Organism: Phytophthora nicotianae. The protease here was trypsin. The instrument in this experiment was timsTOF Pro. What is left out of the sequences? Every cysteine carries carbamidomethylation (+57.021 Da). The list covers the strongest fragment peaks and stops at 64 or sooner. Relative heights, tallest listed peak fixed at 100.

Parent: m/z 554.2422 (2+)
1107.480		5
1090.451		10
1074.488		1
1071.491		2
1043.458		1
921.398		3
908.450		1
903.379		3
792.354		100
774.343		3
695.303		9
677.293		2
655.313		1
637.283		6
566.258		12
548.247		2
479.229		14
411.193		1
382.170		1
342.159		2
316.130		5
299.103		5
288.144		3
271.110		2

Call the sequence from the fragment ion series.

The precursor has m/z 554.2422 and charge 2+, which gives a neutral mass of 1106.470 Da.

y ions in order from the C-terminus, measured from water plus a proton (19.018):
y(n) 382.170: +363.152 = a gap of unknown composition
y(n) 479.229: +97.059 = P
y(n) 566.258: +87.029 = S
y(n) 695.303: +129.045 = E
y(n) 792.354: +97.051 = P
y(n) 921.398: +129.044 = E
Difference between MH+ and the last y ion: 186.08 = W

These steps get as far as WEPESP[363.152], leaving the gaps open.

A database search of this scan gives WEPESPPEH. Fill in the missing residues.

Gap 363.152 -> PEH (363.154)
The peptide's calculated mass is 1106.467 Da.

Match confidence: confident
Fragment assignments: 382.170 is y3, 479.229 is y4, 566.258 is y5, 695.303 is y6, 792.354 is y7, 921.398 is y8, 316.130 is b2, 548.247 is y5-H2O, 677.293 is y6-H2O, 774.343 is y7-H2O, 903.379 is y8-H2O, 1107.480 is precursor, 637.283 is int PESPPE